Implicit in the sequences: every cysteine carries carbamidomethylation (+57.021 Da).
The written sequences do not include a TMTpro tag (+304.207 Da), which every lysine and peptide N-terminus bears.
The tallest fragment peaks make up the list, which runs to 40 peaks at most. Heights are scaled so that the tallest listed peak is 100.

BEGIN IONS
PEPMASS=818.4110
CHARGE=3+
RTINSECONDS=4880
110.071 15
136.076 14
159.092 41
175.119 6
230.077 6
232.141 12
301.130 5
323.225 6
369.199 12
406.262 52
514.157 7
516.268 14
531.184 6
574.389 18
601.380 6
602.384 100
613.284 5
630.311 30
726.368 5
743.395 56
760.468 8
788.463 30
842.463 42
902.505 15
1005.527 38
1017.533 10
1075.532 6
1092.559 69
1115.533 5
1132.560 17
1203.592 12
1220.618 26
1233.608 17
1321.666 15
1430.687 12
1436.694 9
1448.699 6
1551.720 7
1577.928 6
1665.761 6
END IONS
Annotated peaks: y1 +R = 175.119, y2 +G = 232.141, y3 +H = 369.199, y4 +F = 516.268, y5 +N = 630.311, y6 +L = 743.395, y7 +V = 842.463, y8 +Y = 1005.527, y9 +S = 1092.559, y10 +Q = 1220.618, y11 +T = 1321.666, y12 +D = 1436.694, y13 +D = 1551.720, y14 +N = 1665.761, b1 +T = 406.262, b3 +PV = 602.384, b4 +W = 788.463, b5 +N = 902.505, b6 +D = 1017.533, b7 +D = 1132.560, b8 +T = 1233.608, b10 +QS = 1448.699, y5-NH3 = 613.284, y6-NH3 = 726.368, y9-NH3 = 1075.532, y10-NH3 = 1203.592, b7-NH3 = 1115.533, b10-H2O = 1430.687, a3 = 574.389, a4 = 760.468, internal ND = 230.077, internal WN = 301.130, internal WNDD = 531.184, imm(H) = 110.071, imm(Y) = 136.076, imm(W) = 159.092
Candidate: TPVWNDDTQSYVLNFHGR (99%)
Theoretical neutral mass: 2452.2096 Da; Precursor mass error: +0.6 ppm; From protein: Tubby protein homolog (Tub, O88808); Position in protein: 428-445; Taxon: Rattus norvegicus; Precursor neutral mass: 2452.211 Da

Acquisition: The sample was sourced from Rattus norvegicus. Sample details: material: hippocampus; time: young adult (8 weeks old at start); tmt mix: ethanol gavage and water gavage rats; fraction: 3. Digestion protease: trypsin. Data acquired on Q Exactive HF.